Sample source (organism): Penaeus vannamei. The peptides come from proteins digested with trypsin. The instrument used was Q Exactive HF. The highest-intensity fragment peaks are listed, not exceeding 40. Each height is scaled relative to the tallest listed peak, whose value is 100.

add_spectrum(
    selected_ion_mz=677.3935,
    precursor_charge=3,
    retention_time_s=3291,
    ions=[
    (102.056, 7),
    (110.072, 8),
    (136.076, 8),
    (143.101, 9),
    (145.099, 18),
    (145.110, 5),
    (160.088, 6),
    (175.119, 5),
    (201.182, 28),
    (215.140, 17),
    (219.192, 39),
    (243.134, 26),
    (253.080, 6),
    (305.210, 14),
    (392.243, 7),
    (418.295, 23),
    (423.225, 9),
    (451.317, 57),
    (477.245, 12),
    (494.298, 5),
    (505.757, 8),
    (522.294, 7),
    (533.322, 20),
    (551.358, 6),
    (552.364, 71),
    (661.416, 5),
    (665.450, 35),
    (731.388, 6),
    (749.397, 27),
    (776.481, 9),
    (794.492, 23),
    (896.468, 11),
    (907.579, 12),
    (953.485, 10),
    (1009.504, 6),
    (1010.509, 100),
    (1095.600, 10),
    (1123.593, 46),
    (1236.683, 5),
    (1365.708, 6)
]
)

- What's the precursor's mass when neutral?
  Subtract 1.00728 from the m/z and multiply the result by 3: 2029.159 Da.

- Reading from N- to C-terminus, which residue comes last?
  Lysine, i.e. K.

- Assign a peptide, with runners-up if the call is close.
  [iTRAQ8plex]-LDSEFGGILELTK[iTRAQ8plex] - 99%

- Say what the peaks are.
  1010.509  b7
552.364  y2
451.317  y1
1123.593  b8
665.450  y3
749.397  b4
243.134  internal-LE
418.295  b1
794.492  y4
533.322  b2
215.140  internal-LT
305.210  whole tag
907.579  y5
896.468  b5
953.485  b6
1095.600  a8
776.481  y4-H2O
102.056  immonium E
1365.708  b10
731.388  b4-H2O
1236.683  b9

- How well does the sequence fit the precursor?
  Referenced to the computed m/z of 677.3925, the error is +1.5 ppm.

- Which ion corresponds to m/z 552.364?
  m/z 552.364 is assigned as y2, that is, the last 2 residues (TK), charge 1+.

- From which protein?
  P-type Ca(2+) transporter (C7M84_020568, A0A3R7P5B2), residues 33 to 45.